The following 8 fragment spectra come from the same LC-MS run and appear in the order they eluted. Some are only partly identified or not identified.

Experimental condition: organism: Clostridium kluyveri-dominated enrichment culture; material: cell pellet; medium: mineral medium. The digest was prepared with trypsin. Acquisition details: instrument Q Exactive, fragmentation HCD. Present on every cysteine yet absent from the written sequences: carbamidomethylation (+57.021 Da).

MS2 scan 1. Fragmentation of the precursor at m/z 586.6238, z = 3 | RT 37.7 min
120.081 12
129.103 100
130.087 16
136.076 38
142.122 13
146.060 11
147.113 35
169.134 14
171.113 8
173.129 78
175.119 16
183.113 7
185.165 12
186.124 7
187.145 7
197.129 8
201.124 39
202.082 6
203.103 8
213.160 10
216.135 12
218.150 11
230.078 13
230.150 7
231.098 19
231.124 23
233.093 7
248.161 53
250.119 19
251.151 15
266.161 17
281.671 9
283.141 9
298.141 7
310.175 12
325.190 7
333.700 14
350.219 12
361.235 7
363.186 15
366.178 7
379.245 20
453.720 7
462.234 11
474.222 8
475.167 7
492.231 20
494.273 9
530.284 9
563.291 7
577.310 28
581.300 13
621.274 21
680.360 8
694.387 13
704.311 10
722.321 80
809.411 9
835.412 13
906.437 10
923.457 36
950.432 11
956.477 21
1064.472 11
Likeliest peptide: KHIDSINDITEEDTK, 99%
Elemental formula: C73H120N20O30
Monoisotopic mass: 1756.8479 Da
Explained intensity: 67%
Observed mass: 1756.850 Da
Explained peaks: y1-H2O at 129.103, y1-NH3 at 130.087, y1 at 147.113, internal-SI-CO at 173.129, internal-SI-H2O at 183.113, internal-SI at 201.124, internal-ND-CO at 202.082, internal-TE-CO at 203.103, internal-ND at 230.078, y2-H2O at 230.150, internal-TE at 231.098, y2 at 248.161, internal-HI at 251.151, b2 at 266.161, b3-H2O at 361.235, y3 at 363.186, internal-HID at 366.178, b3 at 379.245, b8-NH3 2+ at 453.720, b8 2+ at 462.234, y4-H2O at 474.222, internal-TEED at 475.167, y4 at 492.231, b4 at 494.273, b5-H2O at 563.291, b5 at 581.300, y5 at 621.274, b6 at 694.387, y6-H2O at 704.311, y6 at 722.321, y7 at 835.412, b8-NH3 at 906.437, b8 at 923.457, y8 at 950.432, y9 at 1064.472

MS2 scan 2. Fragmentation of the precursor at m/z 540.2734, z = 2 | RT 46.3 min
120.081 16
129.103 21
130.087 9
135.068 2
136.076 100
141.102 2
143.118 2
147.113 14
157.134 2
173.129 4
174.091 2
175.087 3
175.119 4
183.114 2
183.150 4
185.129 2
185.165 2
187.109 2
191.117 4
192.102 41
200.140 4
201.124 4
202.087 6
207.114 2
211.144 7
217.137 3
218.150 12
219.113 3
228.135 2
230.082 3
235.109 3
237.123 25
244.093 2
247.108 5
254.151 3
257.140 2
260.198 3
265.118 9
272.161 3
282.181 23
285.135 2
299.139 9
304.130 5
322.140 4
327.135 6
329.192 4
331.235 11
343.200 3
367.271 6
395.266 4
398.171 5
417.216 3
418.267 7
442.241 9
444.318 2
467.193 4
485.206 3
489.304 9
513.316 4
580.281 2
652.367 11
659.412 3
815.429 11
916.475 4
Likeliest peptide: YTYYASIAK, 99%
Elemental formula: C52H74N10O15
Monoisotopic mass: 1078.5335 Da
Explained intensity: 62%
Observed mass: 1078.532 Da
Explained peaks: y1-H2O at 129.103, y1-NH3 at 130.087, immonium Y at 136.076, y1 at 147.113, internal-IA-CO at 157.134, internal-IA at 185.129, y2-H2O at 200.140, y2-NH3 at 201.124, internal-YA-CO at 207.114, y2 at 218.150, internal-YA at 235.109, a2 at 237.123, b2-H2O at 247.108, internal-ASI-H2O at 254.151, b2 at 265.118, internal-ASI at 272.161, internal-YY-CO at 299.139, internal-YAS-H2O at 304.130, internal-YAS at 322.140, internal-YY at 327.135, y3 at 331.235, internal-ASIA at 343.200, internal-YYA at 398.171, y4 at 418.267, internal-YYAS at 485.206, y5 at 489.304, y6 at 652.367, y7 at 815.429, y8 at 916.475

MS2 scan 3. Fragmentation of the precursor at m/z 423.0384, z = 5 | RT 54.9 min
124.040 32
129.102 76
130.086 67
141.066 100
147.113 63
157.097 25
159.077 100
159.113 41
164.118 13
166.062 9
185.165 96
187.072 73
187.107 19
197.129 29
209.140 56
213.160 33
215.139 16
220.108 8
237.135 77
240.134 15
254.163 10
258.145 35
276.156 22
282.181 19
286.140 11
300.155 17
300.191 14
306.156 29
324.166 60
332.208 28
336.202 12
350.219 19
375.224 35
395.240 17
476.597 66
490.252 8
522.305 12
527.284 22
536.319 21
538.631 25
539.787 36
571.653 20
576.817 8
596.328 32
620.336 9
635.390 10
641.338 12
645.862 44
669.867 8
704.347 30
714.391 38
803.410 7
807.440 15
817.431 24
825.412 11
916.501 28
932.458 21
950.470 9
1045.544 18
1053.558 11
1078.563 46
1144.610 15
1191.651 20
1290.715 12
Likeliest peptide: VGELVSVHVIPRPHTDVEK, 50%; or VGEVISVHVIPRPHTDVEK, 50%
Observed mass: 2110.156 Da
Explained peaks for the first candidate: a2 at 129.102, y1-NH3 at 130.086, y1 at 147.113, b2 at 157.097, a3 at 258.145, y2 at 276.156, internal-LVS-H2O at 282.181, b3 at 286.140, internal-GEL at 300.155, internal-LVS at 300.191, internal-SVH-H2O at 306.156, internal-SVH at 324.166, internal-VHV at 336.202, internal-HVI at 350.219, y3 at 375.224, y12 3+ at 476.597, y4 at 490.252, y14 3+ at 538.631, y9 2+ at 539.787, y15 3+ at 571.653, y10 2+ at 596.328, y11 2+ at 645.862, internal-PRPHTD at 704.347, y12 2+ at 714.391, y14 2+ at 807.440, y7 at 825.412, y9 at 1078.563, y10 at 1191.651, y11 at 1290.715

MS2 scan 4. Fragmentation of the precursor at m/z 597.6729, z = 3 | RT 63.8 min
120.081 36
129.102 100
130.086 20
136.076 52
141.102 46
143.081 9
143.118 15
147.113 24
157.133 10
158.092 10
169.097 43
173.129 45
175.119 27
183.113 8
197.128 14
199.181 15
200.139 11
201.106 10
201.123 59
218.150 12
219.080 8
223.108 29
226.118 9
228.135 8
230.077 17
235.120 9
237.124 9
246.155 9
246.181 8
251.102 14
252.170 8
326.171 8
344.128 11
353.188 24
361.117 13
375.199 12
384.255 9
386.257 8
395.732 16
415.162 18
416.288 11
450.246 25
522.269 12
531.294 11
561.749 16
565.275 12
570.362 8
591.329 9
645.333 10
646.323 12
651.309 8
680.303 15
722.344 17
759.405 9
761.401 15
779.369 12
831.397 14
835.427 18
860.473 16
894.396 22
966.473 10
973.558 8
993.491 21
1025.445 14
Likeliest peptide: DIKPHNILVTEDGIVK, 99%
Elemental formula: C80H135N21O25
Monoisotopic mass: 1789.9938 Da
Explained intensity: 26%
Observed mass: 1789.997 Da
Explained peaks: y1-H2O at 129.102, y1-NH3 at 130.086, y1 at 147.113, a2 at 201.123, y2 at 246.181, b6 2+ at 353.188, y4 at 416.288, b5 at 591.329, y7 at 761.401, y8 at 860.473, y9 at 973.558

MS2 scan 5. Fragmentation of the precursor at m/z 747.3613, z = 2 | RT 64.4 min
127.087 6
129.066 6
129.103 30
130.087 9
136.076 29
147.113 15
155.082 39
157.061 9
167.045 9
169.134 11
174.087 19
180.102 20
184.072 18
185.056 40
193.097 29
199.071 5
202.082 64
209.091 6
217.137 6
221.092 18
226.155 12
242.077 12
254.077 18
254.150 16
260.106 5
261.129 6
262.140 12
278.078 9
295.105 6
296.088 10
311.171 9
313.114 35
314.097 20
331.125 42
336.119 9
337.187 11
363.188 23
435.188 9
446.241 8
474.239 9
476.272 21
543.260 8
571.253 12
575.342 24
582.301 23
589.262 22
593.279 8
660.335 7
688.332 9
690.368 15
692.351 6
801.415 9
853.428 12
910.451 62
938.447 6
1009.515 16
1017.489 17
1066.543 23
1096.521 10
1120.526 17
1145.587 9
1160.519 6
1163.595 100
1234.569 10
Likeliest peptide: NSEPGVGYDVLTDK, 99%
Elemental formula: C64H100N16O25
Monoisotopic mass: 1492.7046 Da
Explained intensity: 73%
Observed mass: 1492.708 Da
Explained peaks: internal-PG-CO at 127.087, y1-H2O at 129.103, y1-NH3 at 130.087, immonium Y at 136.076, y1 at 147.113, internal-PG at 155.082, a2 at 174.087, b2-H2O at 184.072, b2-NH3 at 185.056, internal-GY-CO at 193.097, b2 at 202.082, internal-GY at 221.092, internal-PGV at 254.150, y2 at 262.140, internal-PGVG at 311.171, b3-H2O at 313.114, b3-NH3 at 314.097, b3 at 331.125, internal-GYD at 336.119, y3 at 363.188, internal-VGYD at 435.188, y4 at 476.272, y5 at 575.342, y11 2+ at 582.301, internal-PGVGYD at 589.262, y6 at 690.368, y7 at 853.428, y8 at 910.451, y9 at 1009.515, y10 at 1066.543, y11-H2O at 1145.587, y11 at 1163.595

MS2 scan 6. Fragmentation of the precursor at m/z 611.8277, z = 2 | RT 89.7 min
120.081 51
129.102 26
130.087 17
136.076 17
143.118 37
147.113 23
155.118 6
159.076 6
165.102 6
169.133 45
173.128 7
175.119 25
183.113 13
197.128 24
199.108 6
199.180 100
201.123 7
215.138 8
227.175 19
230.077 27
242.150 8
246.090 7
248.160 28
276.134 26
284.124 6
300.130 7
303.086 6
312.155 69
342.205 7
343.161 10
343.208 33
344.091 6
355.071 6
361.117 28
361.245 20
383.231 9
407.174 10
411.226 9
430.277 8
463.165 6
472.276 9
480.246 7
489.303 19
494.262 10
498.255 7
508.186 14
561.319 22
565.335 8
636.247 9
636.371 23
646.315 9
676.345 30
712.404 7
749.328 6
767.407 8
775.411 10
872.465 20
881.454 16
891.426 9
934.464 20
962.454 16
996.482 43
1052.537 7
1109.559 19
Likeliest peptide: ILDNMFQITK, 99%
Elemental formula: C55H91N13O16S
Monoisotopic mass: 1221.6427 Da
Explained intensity: 44%
Observed mass: 1221.641 Da
Explained peaks: immonium F at 120.081, y1-H2O at 129.102, y1-NH3 at 130.087, y1 at 147.113, a2 at 199.180, b2 at 227.175, y2 at 248.160, b3 at 342.205, internal-LDN at 343.161, internal-DNM at 361.117, y3 at 361.245, internal-MFQ at 407.174, y4-NH3 at 472.276, y4 at 489.303, internal-DNMF at 508.186, y5 at 636.371, y6 at 767.407, y7 at 881.454, y8 at 996.482, y9 at 1109.559

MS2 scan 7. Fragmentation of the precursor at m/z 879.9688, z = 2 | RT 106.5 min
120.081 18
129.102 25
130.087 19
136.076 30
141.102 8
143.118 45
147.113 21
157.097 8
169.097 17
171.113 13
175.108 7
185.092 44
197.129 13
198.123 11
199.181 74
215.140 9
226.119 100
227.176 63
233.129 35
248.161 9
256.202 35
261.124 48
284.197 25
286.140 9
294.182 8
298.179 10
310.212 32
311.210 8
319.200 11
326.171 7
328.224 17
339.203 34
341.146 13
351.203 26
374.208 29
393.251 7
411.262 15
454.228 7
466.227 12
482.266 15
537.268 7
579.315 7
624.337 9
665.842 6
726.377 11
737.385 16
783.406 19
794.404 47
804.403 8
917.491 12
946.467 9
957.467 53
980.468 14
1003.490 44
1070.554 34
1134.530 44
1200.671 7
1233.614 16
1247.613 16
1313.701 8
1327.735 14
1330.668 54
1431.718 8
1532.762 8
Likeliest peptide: ILTTPYLYGGTLDGFK, 99%
Elemental formula: C84H127N17O24
Monoisotopic mass: 1757.9240 Da
Explained intensity: 54%
Observed mass: 1757.923 Da
Explained peaks: immonium F at 120.081, y1-H2O at 129.102, y1-NH3 at 130.087, immonium Y at 136.076, y1 at 147.113, internal-LT-H2O at 197.129, a2 at 199.181, internal-LT at 215.140, b2 at 227.176, internal-PY-CO at 233.129, internal-PY at 261.124, internal-LDG at 286.140, y2 at 294.182, b3-H2O at 310.212, b3 at 328.224, y3 at 351.203, internal-PYL at 374.208, b4-H2O at 411.262, y4 at 466.227, internal-PYLY at 537.268, y5 at 579.315, y12 2+ at 665.842, y7 at 737.385, y8 at 794.404, y9 at 957.467, y10 at 1070.554, y11 at 1233.614, y12 at 1330.668, y13 at 1431.718, y14 at 1532.762

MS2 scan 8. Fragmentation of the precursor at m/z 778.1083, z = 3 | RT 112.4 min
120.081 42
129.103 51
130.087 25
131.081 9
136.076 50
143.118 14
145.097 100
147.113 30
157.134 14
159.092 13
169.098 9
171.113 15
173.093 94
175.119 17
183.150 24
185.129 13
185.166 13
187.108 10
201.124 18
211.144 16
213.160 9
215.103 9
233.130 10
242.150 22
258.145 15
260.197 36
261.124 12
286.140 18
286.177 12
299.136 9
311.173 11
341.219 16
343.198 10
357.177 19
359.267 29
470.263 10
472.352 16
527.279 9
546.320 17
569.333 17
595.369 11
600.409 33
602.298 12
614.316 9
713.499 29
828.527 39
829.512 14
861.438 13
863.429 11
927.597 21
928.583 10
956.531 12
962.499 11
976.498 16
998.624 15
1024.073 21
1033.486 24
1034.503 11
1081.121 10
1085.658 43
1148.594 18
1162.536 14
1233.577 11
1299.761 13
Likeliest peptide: TAIGSFGGTLKDVSAVDLGAIVIK, 99%
Elemental formula: C105H178N26O33
Monoisotopic mass: 2331.3050 Da
Explained intensity: 67%
Observed mass: 2331.303 Da
Explained peaks: immonium F at 120.081, y1-H2O at 129.103, y1-NH3 at 130.087, internal-IG-CO at 143.118, a2 at 145.097, y1 at 147.113, internal-AI-CO at 157.134, internal-VS-H2O at 169.098, internal-IG at 171.113, b2 at 173.093, internal-AI at 185.129, internal-IV-CO at 185.166, internal-VS at 187.108, internal-IV at 213.160, internal-DV at 215.103, internal-AIG at 242.150, internal-IGS at 258.145, y2 at 260.197, internal-AVD at 286.140, b3 at 286.177, internal-GAIV at 341.219, b4 at 343.198, internal-DLGA at 357.177, y3 at 359.267, y4 at 472.352, y6 at 600.409, y7 at 713.499, y8 at 828.527, y9 at 927.597, y10 at 998.624, y21 2+ at 1024.073, y11 at 1085.658, b12 at 1148.594, y13 at 1299.761